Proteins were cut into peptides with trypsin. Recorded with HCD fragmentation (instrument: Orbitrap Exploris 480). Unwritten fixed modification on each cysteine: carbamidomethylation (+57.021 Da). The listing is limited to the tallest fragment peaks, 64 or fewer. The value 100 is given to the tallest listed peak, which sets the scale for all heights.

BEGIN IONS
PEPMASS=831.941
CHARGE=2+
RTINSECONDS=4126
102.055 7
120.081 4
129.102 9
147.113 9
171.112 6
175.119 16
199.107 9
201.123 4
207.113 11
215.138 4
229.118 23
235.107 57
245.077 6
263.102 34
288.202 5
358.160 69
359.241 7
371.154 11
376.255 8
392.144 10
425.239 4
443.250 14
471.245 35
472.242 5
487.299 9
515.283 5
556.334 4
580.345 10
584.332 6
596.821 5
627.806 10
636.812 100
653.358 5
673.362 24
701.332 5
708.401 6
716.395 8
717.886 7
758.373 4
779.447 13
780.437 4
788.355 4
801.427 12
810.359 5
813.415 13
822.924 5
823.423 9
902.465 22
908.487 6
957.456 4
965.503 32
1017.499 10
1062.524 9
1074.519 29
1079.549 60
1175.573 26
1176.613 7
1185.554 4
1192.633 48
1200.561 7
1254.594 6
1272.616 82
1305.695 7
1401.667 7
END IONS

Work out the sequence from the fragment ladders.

The neutral mass calculated from the precursor m/z 831.941 and charge 2+ is 1661.867 Da.

y series, C-terminal residue first, counted from water plus a proton (19.018):
y1 147.113: +128.095 = K
y3 376.255: +229.142 = maybe K + T; order not shown
y5 580.345: +204.090 = maybe F + G; order not shown
y6 708.401: +128.056 = Q
y7 779.447: +71.046 = A
y8 908.487: +129.040 = E
y9 965.503: +57.016 = G
y10 1079.549: +114.046 = N
y11 1192.633: +113.084 = L/I
Remainder from the last y ion to MH+: 470.24 = unidentified residues

b ions read from the N-terminal end; the starting point is a proton (1.007):
b2 229.118: +228.111 = maybe D + L/I, or E + V, or M + P; order not shown
b3 358.160: +129.042 = E
b4 471.245: +113.085 = L/I
b5 584.332: +113.087 = L/I

Sequence with mass gaps: {228.111}ELLNGEAQ{204.090}{229.142}K. L is written for L/I.

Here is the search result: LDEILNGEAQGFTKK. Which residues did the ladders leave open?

228.111 Da is LD, whose residues add up to 228.111.
204.090 Da is GF, whose residues add up to 204.090.
229.142 Da is TK, whose residues add up to 229.143.
Total: 1661.862 Da calculated, 1661.867 Da from the precursor.

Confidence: confident, 99%
Explained peaks: y1 at 147.113; y3 at 376.255; y5 at 580.345; y6 at 708.401; y7 at 779.447; y8 at 908.487; y9 at 965.503; y10 at 1079.549; y11 at 1192.633; y11++ at 596.821; y12++ at 653.358; y13++ at 717.886; b2 at 229.118; b3 at 358.160; b4 at 471.245; b5 at 584.332; y1-H2O at 129.102; y10-NH3 at 1062.524; a2 at 201.123; a4 at 443.250; a5 at 556.334; parent-H2O++ at 822.924; parent-NH3++ at 823.423; Imm-E at 102.055; Imm-F at 120.081
Likely interfering peptide: DFEPTGDTQGEQAIR, charge 2, m/z 832.38; its peaks: y1 at 175.119; b2 at 263.102; y2 at 288.202; y3 at 359.241; b3 at 392.144; y4 at 487.299; y6 at 673.362; y7 at 801.427; y8 at 902.465; y9 at 1017.499; y10 at 1074.519; y12 at 1272.616; y13 at 1401.667